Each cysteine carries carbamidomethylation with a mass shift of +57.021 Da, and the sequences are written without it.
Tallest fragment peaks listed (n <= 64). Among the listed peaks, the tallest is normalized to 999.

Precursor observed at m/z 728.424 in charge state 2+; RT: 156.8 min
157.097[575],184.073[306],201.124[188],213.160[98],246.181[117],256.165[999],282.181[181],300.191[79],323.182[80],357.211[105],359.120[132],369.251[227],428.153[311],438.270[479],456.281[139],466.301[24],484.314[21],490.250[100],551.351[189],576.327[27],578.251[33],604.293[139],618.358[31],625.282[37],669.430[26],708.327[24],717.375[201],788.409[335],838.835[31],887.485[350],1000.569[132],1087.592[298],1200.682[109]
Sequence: (carb)-LVLSIVALNDEVK
Estimated probability: 0.90
Theoretical neutral mass: 1454.8344 Da | Intensity explained: 84% | Bond coverage: 10 of 12 | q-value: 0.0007 | Protein match: Leucine-rich repeat-containing protein DDB_G0290503 isoform X1 (LOC106569441, A0ABM3CUI0) | Protein positions: 486-498 | Species: Salmo salar | Precursor neutral mass: 1454.833 Da | Residues whose order the peaks leave open: D10-E11, V12-K13
Labelled peaks:
157.097[575] (b1),184.073[306] (unknown),201.124[188] (int(LS)),213.160[98] (int(VL)),246.181[117] (y2),256.165[999] (b2),282.181[181] (int(VLS-H2O)),300.191[79] (int(VLS)),323.182[80] (unknown),357.211[105] (y3-H2O),359.120[132] (int(NDE)),369.251[227] (b3),428.153[311] (unknown),438.270[479] (b4-H2O),456.281[139] (b4),466.301[24] (unknown),484.314[21] (unknown),490.250[100] (y4),551.351[189] (b5-H2O),576.327[27] (unknown),578.251[33] (unknown),604.293[139] (y5),618.358[31] (unknown),625.282[37] (unknown),669.430[26] (unknown),708.327[24] (unknown),717.375[201] (y6),788.409[335] (y7),838.835[31] (unknown),887.485[350] (y8),1000.569[132] (y9),1087.592[298] (y10),1200.682[109] (y11)

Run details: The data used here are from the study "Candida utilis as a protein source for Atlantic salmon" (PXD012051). The sample was prepared from Salmo salar. Digest: trypsin. MS instrument: Q Exactive.